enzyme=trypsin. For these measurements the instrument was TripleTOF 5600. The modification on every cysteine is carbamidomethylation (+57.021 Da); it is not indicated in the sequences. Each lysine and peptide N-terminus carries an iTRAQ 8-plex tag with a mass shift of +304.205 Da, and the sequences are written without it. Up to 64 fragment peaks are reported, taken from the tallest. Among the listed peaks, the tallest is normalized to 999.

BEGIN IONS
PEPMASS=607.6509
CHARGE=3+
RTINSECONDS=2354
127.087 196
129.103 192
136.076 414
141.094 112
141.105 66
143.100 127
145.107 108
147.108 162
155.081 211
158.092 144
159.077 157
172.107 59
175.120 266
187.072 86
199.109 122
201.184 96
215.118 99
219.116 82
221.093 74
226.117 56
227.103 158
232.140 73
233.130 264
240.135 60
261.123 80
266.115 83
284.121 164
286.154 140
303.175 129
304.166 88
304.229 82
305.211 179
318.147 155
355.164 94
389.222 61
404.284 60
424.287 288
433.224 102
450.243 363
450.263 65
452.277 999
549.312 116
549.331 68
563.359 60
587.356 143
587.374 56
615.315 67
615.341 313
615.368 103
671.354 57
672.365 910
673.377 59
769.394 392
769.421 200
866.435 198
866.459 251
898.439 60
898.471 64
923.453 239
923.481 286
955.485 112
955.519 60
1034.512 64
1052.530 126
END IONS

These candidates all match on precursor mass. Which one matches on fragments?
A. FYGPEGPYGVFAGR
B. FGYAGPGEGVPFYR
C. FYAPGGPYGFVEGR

Option A, FYGPEGPYGVFAGR. Count the b and y ions that match: 15 for A, 3 for B and 5 for C.

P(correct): 99%
Peak identities: {"int GP-CO": 127.087, "immonium Y": 136.076, "int GP": 155.081, "y1-NH3": 158.092, "int EG-CO": 159.077, "y1": 175.120, "int EG": 187.072, "int PE-CO": 199.109, "y2-NH3": 215.118, "int YG": 221.093, "int PE": 227.103, "y2": 232.140, "int PY-CO": 233.130, "int PY": 261.123, "int GPE-H2O": 266.115, "int GPE": 284.121, "y3-NH3": 286.154, "y3": 303.175, "int GVF": 304.166, "whole tag": 305.211, "int YGP": 318.147, "a1": 424.287, "y4-NH3": 433.224, "y4": 450.243, "b1": 452.277, "y5": 549.312, "a2": 587.356, "b2": 615.341, "b3": 672.365, "y7": 769.394, "b4": 769.421, "y8": 866.459, "b5": 898.471, "y9": 923.481, "b6": 955.485, "b7-H2O": 1034.512, "b7": 1052.530}